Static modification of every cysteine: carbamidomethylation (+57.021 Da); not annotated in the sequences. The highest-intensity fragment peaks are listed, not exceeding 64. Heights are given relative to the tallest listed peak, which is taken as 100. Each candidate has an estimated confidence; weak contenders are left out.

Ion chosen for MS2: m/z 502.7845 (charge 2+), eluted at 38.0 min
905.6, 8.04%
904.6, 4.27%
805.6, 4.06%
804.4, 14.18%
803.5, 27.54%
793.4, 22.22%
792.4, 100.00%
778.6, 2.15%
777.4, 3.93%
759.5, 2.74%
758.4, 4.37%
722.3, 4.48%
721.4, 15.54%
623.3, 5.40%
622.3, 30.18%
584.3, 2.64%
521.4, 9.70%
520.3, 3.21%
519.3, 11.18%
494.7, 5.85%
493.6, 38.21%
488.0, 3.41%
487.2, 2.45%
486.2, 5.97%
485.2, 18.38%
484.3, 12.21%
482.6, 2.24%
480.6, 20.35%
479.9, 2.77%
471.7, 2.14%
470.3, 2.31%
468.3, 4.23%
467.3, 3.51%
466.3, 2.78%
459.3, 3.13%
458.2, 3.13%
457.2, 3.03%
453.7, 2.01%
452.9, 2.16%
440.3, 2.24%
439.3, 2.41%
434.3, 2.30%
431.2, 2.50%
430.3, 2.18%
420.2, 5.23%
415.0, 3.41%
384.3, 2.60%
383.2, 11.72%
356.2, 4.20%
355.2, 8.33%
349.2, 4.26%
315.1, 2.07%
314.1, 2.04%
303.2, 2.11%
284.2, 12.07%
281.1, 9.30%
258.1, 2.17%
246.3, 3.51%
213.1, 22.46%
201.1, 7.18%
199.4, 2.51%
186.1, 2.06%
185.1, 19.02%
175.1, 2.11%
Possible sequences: {"VIAVTSSEAK": "99%"}
Modifications: none | Matched intensity: 59% | Bonds covered: 6 of 9 | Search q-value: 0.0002 | From protein: Oxidoreductase, zinc-binding dehydrogenase family (MXAN_4266, Q1D4I2) | Taxon: Myxococcus xanthus | Precursor neutral mass: 1003.554 Da
Labelled peaks:
185.1 a2+
213.1 b2+
284.2 b3+
355.2 a4+
383.2 b4+
384.3 b4+ iso1
434.3 y4+
466.3 b5-H2O+
484.3 b5+
493.6 parent-H2O++
521.4 y5+
622.3 y6+
623.3 y6+ iso1
721.4 y7+
722.3 y7+ iso1
792.4 y8+
793.4 y8+ iso1
905.6 y9+

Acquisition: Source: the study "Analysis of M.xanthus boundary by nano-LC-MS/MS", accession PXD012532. Derived from Myxococcus xanthus DK 1622. Experimental condition: strain: DK1622; material: colony cells from interaction zone; medium: CTT agar (1.5%); pairing: wild type with wild type (non-boundary); genotype: wild type. The protease here was trypsin. Setup: LTQ Orbitrap Velos, CID. Fragment tolerance: 0.5 m/z.